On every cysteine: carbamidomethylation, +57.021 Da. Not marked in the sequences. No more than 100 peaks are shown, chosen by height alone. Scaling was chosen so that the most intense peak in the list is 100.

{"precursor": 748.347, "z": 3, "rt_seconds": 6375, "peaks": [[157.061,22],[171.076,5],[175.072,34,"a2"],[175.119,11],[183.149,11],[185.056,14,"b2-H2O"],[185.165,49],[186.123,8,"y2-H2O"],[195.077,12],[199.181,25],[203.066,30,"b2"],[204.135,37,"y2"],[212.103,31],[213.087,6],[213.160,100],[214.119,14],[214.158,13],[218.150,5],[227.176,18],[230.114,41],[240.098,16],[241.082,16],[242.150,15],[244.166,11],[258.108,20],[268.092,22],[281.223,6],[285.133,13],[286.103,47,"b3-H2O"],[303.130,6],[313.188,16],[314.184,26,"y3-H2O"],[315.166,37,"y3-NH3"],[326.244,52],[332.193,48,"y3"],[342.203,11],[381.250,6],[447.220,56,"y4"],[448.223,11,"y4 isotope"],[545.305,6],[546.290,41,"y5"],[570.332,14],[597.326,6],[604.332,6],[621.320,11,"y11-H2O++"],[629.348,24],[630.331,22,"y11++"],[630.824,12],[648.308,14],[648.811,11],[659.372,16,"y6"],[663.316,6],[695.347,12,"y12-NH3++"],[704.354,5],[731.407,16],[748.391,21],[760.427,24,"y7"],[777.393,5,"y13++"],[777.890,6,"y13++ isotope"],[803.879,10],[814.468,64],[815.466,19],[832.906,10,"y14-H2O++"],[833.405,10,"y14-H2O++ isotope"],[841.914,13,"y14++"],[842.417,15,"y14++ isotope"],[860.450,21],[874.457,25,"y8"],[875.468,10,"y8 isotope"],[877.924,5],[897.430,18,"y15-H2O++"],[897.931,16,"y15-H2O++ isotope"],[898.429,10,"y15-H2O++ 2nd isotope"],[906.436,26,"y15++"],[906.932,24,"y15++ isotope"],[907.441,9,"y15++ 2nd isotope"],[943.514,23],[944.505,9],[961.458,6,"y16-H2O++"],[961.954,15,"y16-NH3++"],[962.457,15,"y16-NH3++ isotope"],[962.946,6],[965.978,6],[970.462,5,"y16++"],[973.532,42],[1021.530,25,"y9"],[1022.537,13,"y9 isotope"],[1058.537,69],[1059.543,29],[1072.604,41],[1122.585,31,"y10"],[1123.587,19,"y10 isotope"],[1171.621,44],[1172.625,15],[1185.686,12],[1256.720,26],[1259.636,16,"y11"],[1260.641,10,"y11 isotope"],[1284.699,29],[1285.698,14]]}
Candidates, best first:
#1 DSTQEEFFHTFNTLVDQGK: 0.99
Formula: C99H143N25O35
Matched intensity: 41%
Bond coverage: 15 of 18
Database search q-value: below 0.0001
Organism: Paracoccus denitrificans
Measured neutral mass: 2242.019 Da

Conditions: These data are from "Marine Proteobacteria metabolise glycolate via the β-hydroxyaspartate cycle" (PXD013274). Sample origin: Paracoccus denitrificans PD1222. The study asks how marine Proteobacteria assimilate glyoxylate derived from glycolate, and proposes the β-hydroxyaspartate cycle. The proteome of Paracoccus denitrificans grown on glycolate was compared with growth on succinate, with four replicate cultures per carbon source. Experimental condition: strain: PD1222; material: cells; time: mid-exponential phase; extract: SDS lysate, tryptic peptides (SP3). The peptides result from digestion with trypsin. For these measurements the instrument was Q Exactive.